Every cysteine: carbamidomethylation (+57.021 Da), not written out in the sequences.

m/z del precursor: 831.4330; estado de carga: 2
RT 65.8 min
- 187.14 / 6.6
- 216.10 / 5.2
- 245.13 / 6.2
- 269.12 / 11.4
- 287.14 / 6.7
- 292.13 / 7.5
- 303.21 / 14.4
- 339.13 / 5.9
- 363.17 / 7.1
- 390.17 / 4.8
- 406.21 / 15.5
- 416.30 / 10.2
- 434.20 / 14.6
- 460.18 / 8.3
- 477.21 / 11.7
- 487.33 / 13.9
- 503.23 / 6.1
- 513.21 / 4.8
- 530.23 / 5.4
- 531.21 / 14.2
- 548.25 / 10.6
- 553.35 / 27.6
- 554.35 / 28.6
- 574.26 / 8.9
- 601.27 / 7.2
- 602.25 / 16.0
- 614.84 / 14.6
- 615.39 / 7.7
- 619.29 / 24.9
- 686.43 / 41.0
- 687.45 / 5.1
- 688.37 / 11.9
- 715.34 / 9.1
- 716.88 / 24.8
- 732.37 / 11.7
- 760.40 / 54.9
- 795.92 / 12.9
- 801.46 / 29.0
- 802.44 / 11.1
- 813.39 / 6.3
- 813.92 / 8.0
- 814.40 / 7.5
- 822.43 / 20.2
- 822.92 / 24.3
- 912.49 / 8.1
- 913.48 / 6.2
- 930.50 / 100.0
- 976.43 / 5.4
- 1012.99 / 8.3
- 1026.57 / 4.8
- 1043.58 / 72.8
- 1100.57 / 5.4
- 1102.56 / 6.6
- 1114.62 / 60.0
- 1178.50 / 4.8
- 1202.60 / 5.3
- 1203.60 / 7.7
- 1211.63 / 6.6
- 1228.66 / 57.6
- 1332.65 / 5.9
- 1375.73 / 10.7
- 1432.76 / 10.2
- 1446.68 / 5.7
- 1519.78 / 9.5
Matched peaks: {"y2": 303.21, "y3": 416.30, "y4": 487.33, "y5": 615.39, "y6": 686.43, "y7": 801.46, "y8": 930.50, "y9": 1043.58, "y10": 1114.62, "y11": 1228.66, "y11 2+": 614.84, "y12": 1375.73, "y12 2+": 688.37, "y13": 1432.76, "y13 2+": 716.88, "y14": 1519.78, "y14 2+": 760.40, "y15 2+": 795.92, "b4": 287.14, "b5": 434.20, "b6": 548.25, "b7": 619.29, "b8": 732.37, "b10": 976.43, "y8-H2O": 912.49, "y8-NH3": 913.48, "y11-NH3": 1211.63, "b4-H2O": 269.12, "b6-H2O": 530.23, "b6-NH3": 531.21, "b7-H2O": 601.27, "b7-NH3": 602.25, "b8-NH3": 715.34, "p-H2O 2+": 822.43, "p-NH3 2+": 822.92, "internal ASG": 216.10, "internal SGF": 292.13, "internal ASGF": 363.17, "internal GFNA": 390.17}
Proposed sequence: AASGFNAIEDAQALRK (prob. 0.99)
Mods: none
Calculated mass: 1660.8533 Da
Error: -1.1 ppm
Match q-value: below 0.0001
Source protein: Annexin (Anxa4, A0A8C2LTE8)
Position in protein: 10-25
Precursor neutral mass: 1660.851 Da
Order taken from the database: R15-K16

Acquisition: Species of origin: Cricetulus griseus. Recorded for this sample: strain: CHO-K1 (monoclonal antibody producing); material: cells; medium: SFM-II; treatment: 37 °C (no shift). Digested with trypsin. Instrument: Orbitrap Eclipse; fragmentation: HCD.